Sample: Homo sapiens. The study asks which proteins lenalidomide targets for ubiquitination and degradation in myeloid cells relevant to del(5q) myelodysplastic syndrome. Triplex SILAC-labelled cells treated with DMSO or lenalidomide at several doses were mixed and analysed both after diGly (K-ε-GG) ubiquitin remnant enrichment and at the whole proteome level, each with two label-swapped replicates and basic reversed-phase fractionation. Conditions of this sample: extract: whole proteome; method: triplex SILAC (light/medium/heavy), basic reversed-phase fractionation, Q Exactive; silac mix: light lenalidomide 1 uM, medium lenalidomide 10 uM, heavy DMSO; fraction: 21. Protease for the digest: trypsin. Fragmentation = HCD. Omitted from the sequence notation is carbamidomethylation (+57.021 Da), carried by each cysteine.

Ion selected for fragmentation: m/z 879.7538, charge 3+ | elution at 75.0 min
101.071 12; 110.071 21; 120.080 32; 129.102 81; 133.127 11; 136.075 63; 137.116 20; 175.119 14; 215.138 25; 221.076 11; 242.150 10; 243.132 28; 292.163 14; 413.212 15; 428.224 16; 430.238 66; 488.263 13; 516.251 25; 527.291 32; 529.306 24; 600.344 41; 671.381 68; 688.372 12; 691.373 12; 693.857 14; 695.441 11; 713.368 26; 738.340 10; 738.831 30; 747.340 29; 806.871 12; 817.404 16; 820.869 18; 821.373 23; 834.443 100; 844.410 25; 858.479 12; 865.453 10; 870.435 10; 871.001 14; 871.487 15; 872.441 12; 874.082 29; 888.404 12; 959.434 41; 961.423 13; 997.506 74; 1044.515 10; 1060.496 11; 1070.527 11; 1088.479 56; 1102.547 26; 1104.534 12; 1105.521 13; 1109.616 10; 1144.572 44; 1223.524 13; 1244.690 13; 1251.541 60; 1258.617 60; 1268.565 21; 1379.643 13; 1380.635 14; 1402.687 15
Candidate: RAAEVWMDEYKNFYYAAVPSAR
Reliability: 0.99
Modifications: none
Monoisotopic mass: 2636.2482 Da
Mass error: -3.3 ppm
Bond coverage: 16 of 21
Species: Homo sapiens
Measured neutral mass: 2636.240 Da
Fragment annotation: {"y8": 834.443, "y9": 997.506, "y7": 671.381, "y4": 430.238, "Imm-Y": 136.075, "b10": 1251.541, "y11": 1258.617, "b9": 1088.479, "y10": 1144.572, "b8": 959.434, "y6": 600.344, "b5": 527.291, "Imm-F": 120.080, "b12-NH3^2": 738.831, "b12^2": 747.340, "prec-NH3^3": 874.082, "b6": 713.368, "b7": 844.410, "y5": 529.306, "b13^2+i": 821.373, "b13^2": 820.869, "b4": 428.224, "y4-NH3": 413.212, "y1": 175.119, "y12^2": 693.857, "y6-NH3^2": 292.163, "b11+i": 1380.635, "y18^2": 1105.521, "b11": 1379.643, "b12-H2O^2": 738.340, "int. AAV": 242.150}